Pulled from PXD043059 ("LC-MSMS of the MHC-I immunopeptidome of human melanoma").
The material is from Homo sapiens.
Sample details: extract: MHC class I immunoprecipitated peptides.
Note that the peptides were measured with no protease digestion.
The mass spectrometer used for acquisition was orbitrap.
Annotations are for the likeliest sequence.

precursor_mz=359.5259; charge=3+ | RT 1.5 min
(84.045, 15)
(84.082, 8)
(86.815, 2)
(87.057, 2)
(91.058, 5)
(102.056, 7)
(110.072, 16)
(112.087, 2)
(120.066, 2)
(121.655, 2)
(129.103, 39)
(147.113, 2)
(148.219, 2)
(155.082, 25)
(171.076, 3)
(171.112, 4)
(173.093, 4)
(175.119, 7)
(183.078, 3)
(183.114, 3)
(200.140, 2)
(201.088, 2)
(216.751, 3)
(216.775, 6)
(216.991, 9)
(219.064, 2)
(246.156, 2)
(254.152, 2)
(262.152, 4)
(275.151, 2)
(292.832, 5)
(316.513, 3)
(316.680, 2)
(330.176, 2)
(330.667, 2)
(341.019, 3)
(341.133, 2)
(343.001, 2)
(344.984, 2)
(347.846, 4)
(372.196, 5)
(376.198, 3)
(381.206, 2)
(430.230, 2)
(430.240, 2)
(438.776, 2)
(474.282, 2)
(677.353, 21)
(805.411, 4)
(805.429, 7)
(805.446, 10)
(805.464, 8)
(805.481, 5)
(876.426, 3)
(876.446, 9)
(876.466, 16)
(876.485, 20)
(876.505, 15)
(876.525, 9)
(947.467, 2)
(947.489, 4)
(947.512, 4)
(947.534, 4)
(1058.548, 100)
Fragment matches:
84.045  immonium E-H2O
84.082  immonium K-NH3
102.056  a1
112.087  immonium R-NH3
173.093  a2
175.119  y1
183.078  b2-H2O
201.088  b2
262.152  y2
275.151  y4^2
292.832  y7^3
316.513  y8^3
330.176  y5-H2O^2
330.667  y5-NH3^2
430.230  y7-NH3^2
677.353  y5
805.446  y6
876.485  y7
Peptide call: EAAKQMRSR
How sure: high, 99%
Modified residues: none
Molecular formula: C42H77N17O14S
Error: +0.2 ppm
Bond coverage: 7 of 8
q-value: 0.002
From protein: Oxygen-dependent coproporphyrinogen-III oxidase, mitochondrial (CPOX, P36551)
Residues: 217-225
Neutral mass: 1075.556 Da